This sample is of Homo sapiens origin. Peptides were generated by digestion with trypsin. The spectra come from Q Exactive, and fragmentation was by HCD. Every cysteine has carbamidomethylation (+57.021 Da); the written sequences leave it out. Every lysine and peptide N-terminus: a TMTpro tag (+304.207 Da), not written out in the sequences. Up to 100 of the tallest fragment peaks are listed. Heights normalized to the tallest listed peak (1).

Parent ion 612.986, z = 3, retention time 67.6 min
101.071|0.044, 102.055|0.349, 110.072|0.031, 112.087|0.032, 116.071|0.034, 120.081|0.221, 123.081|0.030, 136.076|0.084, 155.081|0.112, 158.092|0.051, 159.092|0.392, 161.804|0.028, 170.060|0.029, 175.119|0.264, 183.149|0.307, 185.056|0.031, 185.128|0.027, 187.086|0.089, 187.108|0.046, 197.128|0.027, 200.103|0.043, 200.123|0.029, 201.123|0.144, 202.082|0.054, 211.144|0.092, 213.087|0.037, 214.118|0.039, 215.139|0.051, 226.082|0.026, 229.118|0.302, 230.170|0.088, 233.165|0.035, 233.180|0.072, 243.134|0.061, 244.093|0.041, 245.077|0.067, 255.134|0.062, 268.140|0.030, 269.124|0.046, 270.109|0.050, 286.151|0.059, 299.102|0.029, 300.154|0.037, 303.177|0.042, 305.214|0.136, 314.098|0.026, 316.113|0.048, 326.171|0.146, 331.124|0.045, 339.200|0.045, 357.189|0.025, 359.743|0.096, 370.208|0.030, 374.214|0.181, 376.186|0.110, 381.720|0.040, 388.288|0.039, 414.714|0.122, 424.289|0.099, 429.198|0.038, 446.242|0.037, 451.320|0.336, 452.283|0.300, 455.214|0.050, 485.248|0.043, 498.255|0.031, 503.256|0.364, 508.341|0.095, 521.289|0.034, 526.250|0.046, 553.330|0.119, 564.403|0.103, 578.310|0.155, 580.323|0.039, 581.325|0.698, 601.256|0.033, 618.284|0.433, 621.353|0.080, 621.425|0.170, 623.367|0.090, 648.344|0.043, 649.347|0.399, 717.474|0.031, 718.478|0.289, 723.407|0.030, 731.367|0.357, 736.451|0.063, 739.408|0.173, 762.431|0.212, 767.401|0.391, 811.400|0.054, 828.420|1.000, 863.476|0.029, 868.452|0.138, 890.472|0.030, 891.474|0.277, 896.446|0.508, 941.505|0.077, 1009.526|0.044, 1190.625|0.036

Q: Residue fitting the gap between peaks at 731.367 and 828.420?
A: The residue matching the gap of 97.053 is proline (P), residue mass 97.053.

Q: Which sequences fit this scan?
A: FEWELPLDEAQR, 99%

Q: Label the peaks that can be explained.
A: 101.071 (Imm-Q) | 102.055 (Imm-E) | 112.087 (Imm-R-NH3) | 120.081 (Imm-F) | 158.092 (y_1-NH3) | 159.092 (Imm-W) | 175.119 (y_1) | 183.149 (int LP-CO) | 200.103 (int AQ) | 201.123 (int LD-CO) | 211.144 (int LP) | 215.139 (int EL-CO) | 229.118 (int LD) | 243.134 (int EL) | 245.077 (int DE) | 286.151 (y_2-NH3) | 303.177 (y_2) | 305.214 (tag ion) | 316.113 (int DEA) | 326.171 (int PLD) | 357.189 (y_3-NH3) | 374.214 (y_3) | 414.714 (y_7^2) | 424.289 (a_1) | 429.198 (int LDEA) | 452.283 (b_1) | 455.214 (int PLDE) | 485.248 (y_4-H2O) | 503.256 (y_4) | 526.250 (int PLDEA) | 553.330 (a_2) | 581.325 (b_2) | 601.256 (y_5-NH3) | 618.284 (y_5) | 731.367 (y_6) | 739.408 (a_3) | 767.401 (b_3) | 811.400 (y_7-NH3) | 828.420 (y_7) | 868.452 (a_4) | 896.446 (b_4) | 941.505 (y_8) | 1009.526 (b_5)

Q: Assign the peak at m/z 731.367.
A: m/z 731.367: y_6, the last 6 residues (LDEAQR), charge 1+.